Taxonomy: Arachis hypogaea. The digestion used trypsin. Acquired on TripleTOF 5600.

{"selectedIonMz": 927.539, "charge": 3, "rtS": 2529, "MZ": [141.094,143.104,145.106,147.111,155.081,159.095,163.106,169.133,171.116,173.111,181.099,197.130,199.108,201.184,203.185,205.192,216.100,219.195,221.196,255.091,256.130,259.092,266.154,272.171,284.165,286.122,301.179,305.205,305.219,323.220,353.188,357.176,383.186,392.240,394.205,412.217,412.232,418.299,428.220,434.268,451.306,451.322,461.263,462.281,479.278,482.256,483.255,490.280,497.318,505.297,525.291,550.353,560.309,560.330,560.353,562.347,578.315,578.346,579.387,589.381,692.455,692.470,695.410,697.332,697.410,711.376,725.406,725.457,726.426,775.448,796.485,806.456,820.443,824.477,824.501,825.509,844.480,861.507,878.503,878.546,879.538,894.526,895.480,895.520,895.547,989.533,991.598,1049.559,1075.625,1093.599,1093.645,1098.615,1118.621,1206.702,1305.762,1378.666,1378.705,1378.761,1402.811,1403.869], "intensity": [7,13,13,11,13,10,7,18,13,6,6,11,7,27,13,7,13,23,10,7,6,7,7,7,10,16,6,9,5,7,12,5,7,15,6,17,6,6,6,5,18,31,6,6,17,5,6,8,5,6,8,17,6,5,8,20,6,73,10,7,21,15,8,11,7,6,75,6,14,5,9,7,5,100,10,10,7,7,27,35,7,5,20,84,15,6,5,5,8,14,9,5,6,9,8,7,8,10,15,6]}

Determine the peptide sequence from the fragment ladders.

The precursor ion (m/z 927.539, charge 3+) has a neutral mass of 2779.595 Da.

The y series is read from the C-terminus and starts from water plus a proton (19.018):
y1 451.322: +432.304 = K(+304.21)
y2 579.387: +128.065 = Q
y3 692.455: +113.068 = L/I
y4 878.546: +186.091 = W
y? 1206.702: +328.156 = residues not identified by this step
y? 1305.762: +99.060 = V
y? 1402.811: +97.049 = P
Gap from the last y ion to MH+: 1377.79 = residues not identified by this step

Reading from the N-terminal end, the b series starts at a proton (1.007):
b1 392.240: +391.233 = S with the terminal +304.21
b2 479.278: +87.038 = S
b3 578.346: +99.068 = V
b4 725.406: +147.060 = F
b5 824.477: +99.071 = V
b6 895.520: +71.043 = A

From b 895.520, y 1402.811 and the neutral mass: 483.28 = residues not identified by this step

Sequence with mass gaps: [iTRAQ8plex]-SSVFVA{483.28}PV{328.156}WLQK[iTRAQ8plex]. Mass does not tell L from I, so L stands for either.

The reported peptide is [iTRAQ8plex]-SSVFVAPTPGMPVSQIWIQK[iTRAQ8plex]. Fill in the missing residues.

PTPGM accounts for the 483.28 gap (calc. 483.215).
SQI accounts for the 328.156 gap (calc. 328.175).
The whole peptide comes to 2779.556 Da, against 2779.595 measured.

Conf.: confident
What each peak is:
mz,ion
155.081,PG internal
169.133,PV-28 internal
181.099,PT-18 internal
197.130,PV internal
199.108,PT internal
216.100,SQ internal
256.130,TPG internal
286.122,PGM internal
392.240,b1
412.217,PVSQ internal
451.322,y1
461.263,b2-18
479.278,b2
550.353,a3
560.330,b3-18
560.353,y6^2
562.347,y2-17
578.346,b3
579.387,y2
692.455,y3
725.406,b4
796.485,a5
806.456,b5-18
824.477,b5
844.480,y12^2
861.507,y4-17
878.546,y4
895.520,b6
1075.625,b8-18
1093.599,b8
1206.702,y7
1305.762,y8
1378.761,b11
1402.811,y9